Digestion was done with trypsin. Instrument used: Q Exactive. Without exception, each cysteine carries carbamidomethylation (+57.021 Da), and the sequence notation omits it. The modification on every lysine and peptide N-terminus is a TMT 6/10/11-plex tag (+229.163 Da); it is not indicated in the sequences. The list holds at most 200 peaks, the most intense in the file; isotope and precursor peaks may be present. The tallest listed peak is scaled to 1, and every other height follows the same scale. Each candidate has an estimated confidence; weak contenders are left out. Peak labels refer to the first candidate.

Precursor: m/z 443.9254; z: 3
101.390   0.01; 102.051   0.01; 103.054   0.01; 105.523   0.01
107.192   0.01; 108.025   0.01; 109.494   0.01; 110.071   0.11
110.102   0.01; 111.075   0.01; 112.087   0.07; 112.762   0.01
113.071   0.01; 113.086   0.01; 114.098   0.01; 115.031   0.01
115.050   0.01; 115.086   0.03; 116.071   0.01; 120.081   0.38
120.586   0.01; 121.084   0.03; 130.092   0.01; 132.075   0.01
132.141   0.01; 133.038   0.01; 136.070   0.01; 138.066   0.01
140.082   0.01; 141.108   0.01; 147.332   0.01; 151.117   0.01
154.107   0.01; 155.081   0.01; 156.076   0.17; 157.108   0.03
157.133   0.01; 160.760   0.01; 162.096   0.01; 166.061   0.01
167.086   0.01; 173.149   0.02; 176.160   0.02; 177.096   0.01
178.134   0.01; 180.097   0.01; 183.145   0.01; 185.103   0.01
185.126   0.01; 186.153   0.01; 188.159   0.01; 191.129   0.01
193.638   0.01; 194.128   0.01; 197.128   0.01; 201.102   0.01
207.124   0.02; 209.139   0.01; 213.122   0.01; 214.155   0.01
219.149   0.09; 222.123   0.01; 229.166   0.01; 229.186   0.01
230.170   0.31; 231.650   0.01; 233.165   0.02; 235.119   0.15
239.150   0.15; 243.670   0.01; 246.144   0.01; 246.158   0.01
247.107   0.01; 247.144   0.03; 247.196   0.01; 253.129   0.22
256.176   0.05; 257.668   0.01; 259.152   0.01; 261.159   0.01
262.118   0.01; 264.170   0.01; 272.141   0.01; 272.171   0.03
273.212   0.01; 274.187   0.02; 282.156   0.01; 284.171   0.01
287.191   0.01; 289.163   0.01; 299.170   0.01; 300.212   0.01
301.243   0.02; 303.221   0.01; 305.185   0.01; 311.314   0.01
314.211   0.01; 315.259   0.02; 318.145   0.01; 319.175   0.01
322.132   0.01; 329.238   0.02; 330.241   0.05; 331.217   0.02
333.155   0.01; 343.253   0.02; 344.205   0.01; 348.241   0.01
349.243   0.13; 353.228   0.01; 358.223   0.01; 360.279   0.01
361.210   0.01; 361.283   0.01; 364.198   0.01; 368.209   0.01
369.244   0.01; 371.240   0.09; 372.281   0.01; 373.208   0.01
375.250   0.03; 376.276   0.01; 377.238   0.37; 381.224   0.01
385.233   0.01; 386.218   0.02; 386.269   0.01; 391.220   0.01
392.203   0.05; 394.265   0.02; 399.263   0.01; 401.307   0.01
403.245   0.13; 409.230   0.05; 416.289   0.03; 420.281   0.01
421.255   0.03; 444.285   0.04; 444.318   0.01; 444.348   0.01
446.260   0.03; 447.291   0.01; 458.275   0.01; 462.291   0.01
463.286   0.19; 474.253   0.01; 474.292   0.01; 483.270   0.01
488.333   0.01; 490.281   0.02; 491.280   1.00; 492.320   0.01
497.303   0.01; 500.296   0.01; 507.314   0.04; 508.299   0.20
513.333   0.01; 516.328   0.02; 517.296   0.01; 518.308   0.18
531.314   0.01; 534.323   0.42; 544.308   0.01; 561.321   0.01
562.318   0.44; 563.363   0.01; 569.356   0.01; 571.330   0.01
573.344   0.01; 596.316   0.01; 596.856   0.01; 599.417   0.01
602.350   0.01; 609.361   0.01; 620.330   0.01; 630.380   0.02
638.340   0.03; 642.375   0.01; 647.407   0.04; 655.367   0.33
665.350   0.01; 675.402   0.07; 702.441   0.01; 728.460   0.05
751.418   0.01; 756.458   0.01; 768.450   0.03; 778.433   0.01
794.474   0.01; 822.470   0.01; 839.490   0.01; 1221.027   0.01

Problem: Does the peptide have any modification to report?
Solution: No, nothing to report.

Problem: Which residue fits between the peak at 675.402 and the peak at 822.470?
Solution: The peaks are 147.068 apart, matching phenylalanine (F) with residue mass 147.068.

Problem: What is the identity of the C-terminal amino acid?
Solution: H, histidine.

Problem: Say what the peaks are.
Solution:
ion	m/z
y1 +H	156.08
y2 +P	253.13
y3 +R	409.23
y4 +V	508.30
y5 +F	655.37
y6 +L	768.45
y7 +A	839.49
b1 +F	377.24
b2 +N	491.28
b3 +A	562.32
b4 +L	675.40
b5 +F	822.47
y1-H2O	138.07
y2-H2O	235.12
y3-H2O	391.22
y3-NH3	392.20
y5-NH3	638.34
y6-NH3	751.42
b2-NH3	474.25
b3-H2O	544.31
a1	349.24
a2	463.29
a3	534.32
a4	647.41
a5	794.47
AL-CO internal	157.13
AL internal	185.13
FV-CO internal	219.15
LF-CO internal	233.17
FV internal	247.14
VR internal	256.18
LF internal	261.16
NAL internal	299.17
VRP internal	353.23
FVR internal	403.25
FVRP internal	500.30
LFVR internal	516.33
H immonium	110.07
R-NH3 immonium	112.09
F immonium	120.08
cleaved tag	230.17
H immonium+i	111.08
F immonium+i	121.08

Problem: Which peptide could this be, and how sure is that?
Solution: FNALFVRPH
Confidence: 99%

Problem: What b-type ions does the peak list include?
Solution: b1, b2, b3, b4 and b5.